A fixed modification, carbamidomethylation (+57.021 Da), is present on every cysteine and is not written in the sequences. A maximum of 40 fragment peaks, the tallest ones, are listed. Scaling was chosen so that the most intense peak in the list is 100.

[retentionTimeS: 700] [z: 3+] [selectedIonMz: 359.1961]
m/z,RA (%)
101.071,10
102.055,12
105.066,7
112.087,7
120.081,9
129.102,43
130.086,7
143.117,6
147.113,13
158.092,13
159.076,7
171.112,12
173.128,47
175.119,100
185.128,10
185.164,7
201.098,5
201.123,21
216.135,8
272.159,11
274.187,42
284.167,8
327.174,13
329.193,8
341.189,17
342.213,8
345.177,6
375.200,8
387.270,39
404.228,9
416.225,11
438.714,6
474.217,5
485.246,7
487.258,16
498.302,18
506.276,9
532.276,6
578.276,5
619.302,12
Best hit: SKEESQIVR, 0.99
Mods: none; Formula: C44H78N14O17; Error: -0.4 ppm; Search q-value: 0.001; Observed mass: 1074.566 Da; Order not fixed by the main ion series: S1-K2, S5-Q6
Matched peaks: y1 at 175.12; y2 at 274.19; y3 at 387.27; b2 at 216.14; b3 at 345.18; b4 at 474.22; y1-NH3 at 158.09; y4-NH3 at 498.30; immonium Q at 101.07; immonium E at 102.06; immonium R-NH3 at 112.09

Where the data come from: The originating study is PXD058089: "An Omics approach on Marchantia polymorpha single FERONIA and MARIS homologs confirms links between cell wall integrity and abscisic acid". Sample from Marchantia polymorpha. Sample details: run type: fraction series; material: thallus with rhizoids; pooled conditions: Tak-1, Tak-2, Mpfer-1, Mpmri-1; extract: strong cation exchange fractionation; fraction: SCX fraction 7. Proteins were proteolysed with trypsin. The instrument in this experiment was Q Exactive Plus; ions were fragmented by HCD.